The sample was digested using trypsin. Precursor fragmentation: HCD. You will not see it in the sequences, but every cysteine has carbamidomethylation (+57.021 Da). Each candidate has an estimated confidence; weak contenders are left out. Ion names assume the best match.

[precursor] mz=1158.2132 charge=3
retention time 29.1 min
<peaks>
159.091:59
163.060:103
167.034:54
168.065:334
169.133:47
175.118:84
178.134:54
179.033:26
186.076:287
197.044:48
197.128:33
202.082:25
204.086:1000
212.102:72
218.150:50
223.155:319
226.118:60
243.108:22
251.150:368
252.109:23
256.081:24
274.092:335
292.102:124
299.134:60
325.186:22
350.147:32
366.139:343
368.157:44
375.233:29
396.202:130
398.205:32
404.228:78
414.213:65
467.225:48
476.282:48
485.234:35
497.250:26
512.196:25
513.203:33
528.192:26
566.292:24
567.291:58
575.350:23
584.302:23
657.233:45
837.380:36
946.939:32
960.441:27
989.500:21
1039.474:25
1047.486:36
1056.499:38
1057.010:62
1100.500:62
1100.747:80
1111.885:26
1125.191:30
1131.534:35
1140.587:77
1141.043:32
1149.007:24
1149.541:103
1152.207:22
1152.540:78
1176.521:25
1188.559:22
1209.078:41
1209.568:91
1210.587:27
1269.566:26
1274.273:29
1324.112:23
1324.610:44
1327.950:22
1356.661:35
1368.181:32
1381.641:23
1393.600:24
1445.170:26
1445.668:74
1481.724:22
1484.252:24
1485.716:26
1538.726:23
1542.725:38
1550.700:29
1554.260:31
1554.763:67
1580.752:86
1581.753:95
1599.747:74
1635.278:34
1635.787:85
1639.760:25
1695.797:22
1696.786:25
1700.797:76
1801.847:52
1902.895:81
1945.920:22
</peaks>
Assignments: 218.150 = y(2), 404.228 = y(3), 567.291 = y(4), 1580.752 = y(13), 1209.078 = y(21)++, 1324.112 = y(23)++, 1445.170 = y(25)++, 1581.753 = y(28)++, 1125.191 = y(30)+++, 197.128 = b(2), 398.205 = b(4), 485.234 = b(5), 584.302 = b(6), 1056.499 = b(10), 1554.763 = b(15), 946.939 = b(18)++, 396.202 = y(6)-NH3++, 1485.716 = y(26)-H2O++, 467.225 = b(5)-H2O, 566.292 = b(6)-H2O, 1039.474 = b(10)-NH3, 1131.534 = b(22)-NH3++, 169.133 = a(2), 1152.207 = precursor-H2O+++, 1152.540 = precursor-NH3+++, 159.091 = imm(W), 1324.610 = y(23)++ 13C, 1445.668 = y(25)++ 13C
Proposed peptides:
1. VPNSSVNQTEPQVSSSHNPTSTEEQQLYWAK, probable
Mods: none
Molecular formula: C148H226N42O55
Backbone bonds with an ion: 13 of 30
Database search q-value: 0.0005